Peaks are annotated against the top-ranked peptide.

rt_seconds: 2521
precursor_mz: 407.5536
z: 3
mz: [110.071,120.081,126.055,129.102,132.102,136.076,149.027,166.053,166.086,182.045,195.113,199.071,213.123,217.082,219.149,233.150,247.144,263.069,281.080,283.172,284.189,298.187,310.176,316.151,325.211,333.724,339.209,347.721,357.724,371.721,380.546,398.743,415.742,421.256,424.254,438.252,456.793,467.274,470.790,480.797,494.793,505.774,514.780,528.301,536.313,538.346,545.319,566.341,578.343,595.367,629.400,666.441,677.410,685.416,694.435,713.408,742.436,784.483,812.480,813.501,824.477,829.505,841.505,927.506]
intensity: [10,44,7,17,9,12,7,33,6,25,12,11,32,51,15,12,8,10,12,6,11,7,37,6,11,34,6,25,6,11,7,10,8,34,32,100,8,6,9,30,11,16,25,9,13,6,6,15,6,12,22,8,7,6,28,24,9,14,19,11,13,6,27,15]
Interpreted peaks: imm. F (120.08) | y(1) (166.05) | y(2)-CH4SO (217.08) | y(2)-H2O (263.07) | y(2) (281.08) | b(5)^2 (298.19) | y(3)-CH4SO (316.15) | b(6)-NH3^2 (339.21) | b(6)^2 (347.72) | b(7)^2 (421.26) | int PRNV (467.27) | b(8)^2 (470.79) | b(9)^2 (528.30) | int PRNVV (566.34) | b(5)-NH3 (578.34) | b(5) (595.37) | a(6) (666.44) | b(6)-NH3 (677.41) | b(6) (694.44) | int PRNVVF (713.41) | b(7)-NH3 (824.48) | b(7) (841.51)
Possible sequences:
1. KPRNVVFVDM(+15.99)	almost certain
Modifications: oxidation on M10
Chemical formula: C54H89N15O15S
Monoisotopic mass: 1219.6383 Da
Share of listed intensity explained: 37%
Bonds covered: 5 of 9
Protein match: Heat shock 70 kDa protein 4 (HSPA4, P34932)
Protein positions: 194-203
Order not fixed by the main ion series: K1-V5

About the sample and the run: The sample was obtained from Homo sapiens. Take into account that no protease digestion was applied to these peptides. Data were collected with HCD fragmentation on Orbitrap Fusion Lumos.